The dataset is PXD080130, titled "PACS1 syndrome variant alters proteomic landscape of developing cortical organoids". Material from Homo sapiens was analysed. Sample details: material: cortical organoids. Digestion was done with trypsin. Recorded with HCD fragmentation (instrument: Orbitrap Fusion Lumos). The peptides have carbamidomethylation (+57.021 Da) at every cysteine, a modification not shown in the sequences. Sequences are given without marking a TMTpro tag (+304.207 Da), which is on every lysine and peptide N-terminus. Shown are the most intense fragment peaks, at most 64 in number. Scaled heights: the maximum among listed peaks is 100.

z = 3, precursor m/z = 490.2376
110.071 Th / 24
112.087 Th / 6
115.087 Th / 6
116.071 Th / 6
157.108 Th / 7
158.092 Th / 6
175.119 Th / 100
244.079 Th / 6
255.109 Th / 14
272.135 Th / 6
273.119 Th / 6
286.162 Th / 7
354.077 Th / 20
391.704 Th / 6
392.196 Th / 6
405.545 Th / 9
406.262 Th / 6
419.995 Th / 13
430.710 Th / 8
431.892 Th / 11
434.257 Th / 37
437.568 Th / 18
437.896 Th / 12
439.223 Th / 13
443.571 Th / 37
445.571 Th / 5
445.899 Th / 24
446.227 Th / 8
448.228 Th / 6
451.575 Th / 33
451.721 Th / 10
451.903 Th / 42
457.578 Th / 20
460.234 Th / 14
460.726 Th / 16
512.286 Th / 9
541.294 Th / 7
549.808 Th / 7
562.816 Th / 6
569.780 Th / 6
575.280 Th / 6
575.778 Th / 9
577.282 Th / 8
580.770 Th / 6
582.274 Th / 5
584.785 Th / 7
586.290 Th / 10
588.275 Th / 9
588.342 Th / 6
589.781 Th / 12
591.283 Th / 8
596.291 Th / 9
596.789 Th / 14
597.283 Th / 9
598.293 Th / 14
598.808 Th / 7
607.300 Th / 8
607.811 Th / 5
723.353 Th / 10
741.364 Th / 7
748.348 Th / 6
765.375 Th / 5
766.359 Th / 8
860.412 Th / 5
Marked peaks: 110.071: imm H | 112.087: imm R-NH3 | 157.108: y1-H2O | 158.092: y1-NH3 | 175.119: y1 | 272.135: y2-H2O | 273.119: y2-NH3 | 286.162: b2^2 | 406.262: a1 | 434.257: b1 | 457.578: prec-H3PO4^3 | 541.294: b6-H3PO4^2 | 575.280: y4 | 598.808: b7-H3PO4^2
Proposed peptides:
1) EHS(+79.97)RERDR: 0.99
Share of listed intensity explained: 31%
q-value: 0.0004
Protein's organism: Homo sapiens
Order not shown by the fragments: S3-R4, E5-D7